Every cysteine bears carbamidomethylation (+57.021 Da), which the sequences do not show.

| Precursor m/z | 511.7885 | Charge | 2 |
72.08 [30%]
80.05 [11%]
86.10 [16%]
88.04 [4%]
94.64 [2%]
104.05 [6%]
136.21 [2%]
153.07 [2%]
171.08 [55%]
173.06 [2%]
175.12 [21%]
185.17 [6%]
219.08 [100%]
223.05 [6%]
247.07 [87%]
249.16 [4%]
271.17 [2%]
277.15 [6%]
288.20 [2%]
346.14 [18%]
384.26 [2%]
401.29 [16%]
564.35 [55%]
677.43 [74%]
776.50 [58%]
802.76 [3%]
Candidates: {"DMVLYLIR": "very strong, 99%"}
PTMs: none
Theoretical neutral mass: 1021.5630 Da
Matched intensity: 85%
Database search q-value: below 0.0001
Protein match: 3-isopropylmalate dehydratase (leuC1, A0A060HE79)
Observed mass: 1021.562 Da
Fragment assignments: y1 at 175.12, y2 at 288.20, y3 at 401.29, y4 at 564.35, y5 at 677.43, y6 at 776.50, b2 at 247.07, b3 at 346.14, y2-NH3 at 271.17, y3-NH3 at 384.26, a1 at 88.04, a2 at 219.08, int. LY-CO at 249.16, int. LY at 277.15, immonium V at 72.08, immonium L/I at 86.10, immonium M at 104.05

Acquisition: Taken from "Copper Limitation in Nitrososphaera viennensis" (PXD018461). The sample under study is from Nitrososphaera viennensis EN76. Sample conditions: strain: EN76; material: cells; treatment: copper limitation (TETA chelator); time: 13 days; extract: TRIzol protein extract. The peptides come from proteins digested with trypsin. Tandem mass spectra were obtained on Q Exactive Plus. Processing: isotope clusters collapsed and converted to charge 1; other peaks left as measured.